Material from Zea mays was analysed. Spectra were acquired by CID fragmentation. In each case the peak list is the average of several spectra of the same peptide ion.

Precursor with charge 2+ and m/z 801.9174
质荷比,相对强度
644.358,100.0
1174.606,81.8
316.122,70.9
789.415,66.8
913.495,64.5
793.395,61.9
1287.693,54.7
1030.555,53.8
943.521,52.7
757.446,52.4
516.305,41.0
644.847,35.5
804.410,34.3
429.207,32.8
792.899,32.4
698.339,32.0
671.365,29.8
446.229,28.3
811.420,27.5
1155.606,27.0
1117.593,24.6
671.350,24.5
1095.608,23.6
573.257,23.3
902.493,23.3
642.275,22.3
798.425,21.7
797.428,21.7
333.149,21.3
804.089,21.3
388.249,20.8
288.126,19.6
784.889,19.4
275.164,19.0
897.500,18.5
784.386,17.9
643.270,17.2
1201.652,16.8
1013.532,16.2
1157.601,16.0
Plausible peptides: {"WELGSSWLQQLQK": "near certain, 99%"}
Formula: C74H111N19O21 | Monoisotopic mass: 1601.8202 Da | Bond coverage: 10 of 12 | Residues whose order the peaks leave open: W1-E2, Q12-K13
Matched peaks: 644.358 -> y5, 1174.606 -> y10, 316.122 -> b2, 793.395 -> p-NH3^2, 1287.693 -> y11, 1030.555 -> y8, 943.521 -> y7, 757.446 -> y6, 516.305 -> y4, 429.207 -> b3, 792.899 -> p-H2O^2, 1117.593 -> y9, 573.257 -> b5, 642.275 -> b6-H2O, 388.249 -> y3, 288.126 -> a2, 275.164 -> y2, 643.270 -> b6-H2O 13C, 1013.532 -> y8-NH3